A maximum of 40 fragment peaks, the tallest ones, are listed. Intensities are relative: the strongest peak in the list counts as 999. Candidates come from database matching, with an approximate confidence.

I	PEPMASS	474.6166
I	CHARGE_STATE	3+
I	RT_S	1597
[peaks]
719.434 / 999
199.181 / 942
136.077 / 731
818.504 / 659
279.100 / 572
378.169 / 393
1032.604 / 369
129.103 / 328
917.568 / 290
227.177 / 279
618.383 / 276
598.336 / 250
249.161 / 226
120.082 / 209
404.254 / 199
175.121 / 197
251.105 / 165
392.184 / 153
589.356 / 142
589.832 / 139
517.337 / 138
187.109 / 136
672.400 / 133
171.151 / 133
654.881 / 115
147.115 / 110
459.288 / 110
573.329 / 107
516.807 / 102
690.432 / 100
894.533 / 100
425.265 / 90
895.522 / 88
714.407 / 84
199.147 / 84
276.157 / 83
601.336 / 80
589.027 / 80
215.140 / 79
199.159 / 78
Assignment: LLYDVVTTLKEK 99%
Elemental formula: C66H112N14O20
Calculated mass: 1420.8177 Da
Intensity explained: 81%
Bond coverage: 11 of 11
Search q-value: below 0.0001
Species: Acididesulfobacillus acetoxydans
Neutral mass: 1420.828 Da
Residues the ladder does not order: none
Assignments:
y1-H2O	129.103
imm(Y)	136.077
y1	147.115
VV-CO internal	171.151
VV internal	199.147
a2	199.181
TL internal	215.140
b2	227.177
YD-CO internal	251.105
y2	276.157
YD internal	279.100
YDV internal	378.169
LYD internal	392.184
y3	404.254
y8++	459.288
y9++	516.807
y4	517.337
y10-NH3++	589.832
y10++	598.336
y5	618.383
y11++	654.881
y6	719.434
y7	818.504
y8	917.568
y9	1032.604

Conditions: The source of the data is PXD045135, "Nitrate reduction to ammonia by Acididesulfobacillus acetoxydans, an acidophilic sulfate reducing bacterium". Sampled organism(s): Acididesulfobacillus acetoxydans. Recorded for this sample: strain: DSM 29876; material: cells; medium: anoxic basal medium with glycerol and yeast extract; time: mid-exponential phase; treatment: nitrate as electron acceptor (20 mM nitrate). Proteins were subjected to digestion with trypsin. Peptides were fragmented with HCD and the spectra were recorded on Orbitrap Exploris 480.